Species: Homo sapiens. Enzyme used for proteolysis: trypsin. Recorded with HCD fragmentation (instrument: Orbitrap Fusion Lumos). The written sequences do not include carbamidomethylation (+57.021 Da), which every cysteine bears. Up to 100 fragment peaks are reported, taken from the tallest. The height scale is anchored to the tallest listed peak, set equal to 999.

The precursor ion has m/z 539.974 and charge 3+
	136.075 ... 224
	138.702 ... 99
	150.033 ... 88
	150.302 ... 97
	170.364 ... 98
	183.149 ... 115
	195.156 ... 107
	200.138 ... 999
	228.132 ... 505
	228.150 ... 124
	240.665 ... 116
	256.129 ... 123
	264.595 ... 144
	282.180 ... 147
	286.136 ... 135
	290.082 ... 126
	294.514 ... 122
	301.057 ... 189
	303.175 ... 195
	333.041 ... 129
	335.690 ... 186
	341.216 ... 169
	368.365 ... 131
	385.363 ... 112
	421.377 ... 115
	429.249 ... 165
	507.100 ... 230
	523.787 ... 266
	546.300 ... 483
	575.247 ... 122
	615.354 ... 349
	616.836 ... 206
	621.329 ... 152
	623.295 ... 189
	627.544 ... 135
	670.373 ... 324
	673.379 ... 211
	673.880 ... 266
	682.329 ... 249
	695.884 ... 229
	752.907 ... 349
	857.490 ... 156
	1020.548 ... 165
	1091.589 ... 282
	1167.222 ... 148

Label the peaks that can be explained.
136.08 immonium Y, 200.14 a2, 228.13 b2, 303.18 y2, 341.22 b3, 429.25 y8 2+, 546.30 y10 2+, 615.35 y6, 695.88 y13 2+, 857.49 y8, 1020.55 y9, 1091.59 y10

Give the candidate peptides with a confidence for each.
NLLSVAYKNVVGGQR (confidence 0.99)

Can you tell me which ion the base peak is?
Peak at m/z 200.138, assigned a2: the first 2 residues (NL), charge 1+, minus CO.